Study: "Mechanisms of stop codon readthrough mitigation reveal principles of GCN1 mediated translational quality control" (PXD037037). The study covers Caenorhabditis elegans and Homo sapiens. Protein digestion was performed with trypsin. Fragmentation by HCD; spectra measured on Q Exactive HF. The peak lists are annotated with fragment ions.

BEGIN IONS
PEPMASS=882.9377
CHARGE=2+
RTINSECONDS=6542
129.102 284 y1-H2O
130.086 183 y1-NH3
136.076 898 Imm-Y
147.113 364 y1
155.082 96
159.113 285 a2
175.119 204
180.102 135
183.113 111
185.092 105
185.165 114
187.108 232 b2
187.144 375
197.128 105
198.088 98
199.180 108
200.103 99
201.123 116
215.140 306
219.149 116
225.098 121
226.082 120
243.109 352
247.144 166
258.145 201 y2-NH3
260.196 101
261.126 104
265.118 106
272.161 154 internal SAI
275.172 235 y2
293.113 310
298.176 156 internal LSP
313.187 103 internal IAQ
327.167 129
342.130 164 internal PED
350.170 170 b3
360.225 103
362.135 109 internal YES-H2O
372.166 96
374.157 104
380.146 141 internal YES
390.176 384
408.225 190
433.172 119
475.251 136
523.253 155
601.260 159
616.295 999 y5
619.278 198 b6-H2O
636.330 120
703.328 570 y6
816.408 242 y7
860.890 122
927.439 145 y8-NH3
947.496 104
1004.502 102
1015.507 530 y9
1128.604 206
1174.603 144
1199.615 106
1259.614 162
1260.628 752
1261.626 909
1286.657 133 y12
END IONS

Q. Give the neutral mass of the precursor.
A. (m/z − 1.00728) × 2 = 1763.861 Da.

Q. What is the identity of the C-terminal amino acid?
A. The residue is lysine (K).

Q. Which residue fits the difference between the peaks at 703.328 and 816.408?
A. The spacing comes out at 113.080. That corresponds to leucine or isoleucine (L/I), residue mass 113.084.

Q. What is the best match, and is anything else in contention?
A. {"SVYESAIAQLSPEDQK": "confident, 99%"}